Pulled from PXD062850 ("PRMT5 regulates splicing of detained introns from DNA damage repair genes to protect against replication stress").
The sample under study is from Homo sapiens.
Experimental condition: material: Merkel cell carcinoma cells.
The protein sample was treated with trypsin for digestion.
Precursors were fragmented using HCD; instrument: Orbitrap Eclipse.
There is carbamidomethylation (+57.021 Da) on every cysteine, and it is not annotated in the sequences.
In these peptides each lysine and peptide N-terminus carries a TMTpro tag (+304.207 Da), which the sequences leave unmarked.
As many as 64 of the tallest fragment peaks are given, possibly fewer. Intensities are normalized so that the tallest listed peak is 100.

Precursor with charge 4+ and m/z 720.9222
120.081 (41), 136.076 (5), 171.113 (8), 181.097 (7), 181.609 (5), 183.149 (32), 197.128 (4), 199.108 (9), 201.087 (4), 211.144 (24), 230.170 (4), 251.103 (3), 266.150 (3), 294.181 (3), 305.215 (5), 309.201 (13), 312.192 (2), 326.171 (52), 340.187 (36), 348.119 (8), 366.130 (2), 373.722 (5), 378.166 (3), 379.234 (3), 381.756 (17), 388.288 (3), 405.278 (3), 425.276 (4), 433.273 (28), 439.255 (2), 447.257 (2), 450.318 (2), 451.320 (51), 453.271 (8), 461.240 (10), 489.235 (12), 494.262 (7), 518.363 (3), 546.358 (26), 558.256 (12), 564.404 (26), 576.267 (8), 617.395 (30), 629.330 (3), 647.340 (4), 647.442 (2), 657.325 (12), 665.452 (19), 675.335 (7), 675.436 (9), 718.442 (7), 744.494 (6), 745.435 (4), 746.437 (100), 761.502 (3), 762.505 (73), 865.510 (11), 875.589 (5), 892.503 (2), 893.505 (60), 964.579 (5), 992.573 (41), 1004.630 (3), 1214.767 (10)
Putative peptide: QLAEFVPLDYSVPIEIPTIK
Match confidence: 0.99
Mods: only the fixed ones; Calculated mass: 2879.6545 Da; Precursor mass error: +1.8 ppm; Explained intensity: 89%; Bonds covered: 13 of 19; Protein's organism: Homo sapiens; Measured neutral mass: 2879.660 Da
Annotated peaks: immonium F at 120.08 | immonium Y at 136.08 | int(PT-CO) at 171.11 | int(PT-H2O) at 181.10 | int(PL-CO) at 183.15 | int(VP) at 197.13 | int(PT) at 199.11 | int(AE) at 201.09 | int(PL) at 211.14 | int(YS) at 251.10 | int(IPT-H2O) at 294.18 | intact tag at 305.22 | int(IPT) at 312.19 | int(PLD) at 326.17 | int(PIE) at 340.19 | int(DYS-H2O) at 348.12 | int(DYS) at 366.13 | y4^2 at 381.76 | a1 at 405.28 | int(IPTI) at 425.28 | b1 at 433.27 | int(VPIE) at 439.26 | y1 at 451.32 | int(PIEI) at 453.27 | int(LAEF) at 461.24 | int(PLDY) at 489.24 | a2 at 518.36 | b2 at 546.36 | y2 at 564.40 | int(PLDYS) at 576.27 | b3 at 617.40 | y3-H2O at 647.44 | y3 at 665.45 | int(PLDYSV) at 675.34 | a4 at 718.44 | y4-H2O at 744.49 | b4 at 746.44 | y4 at 762.51 | a5 at 865.51 | y5 at 875.59 | b5 at 893.51 | a6 at 964.58 | b6 at 992.57 | y6 at 1004.63 | y8 at 1214.77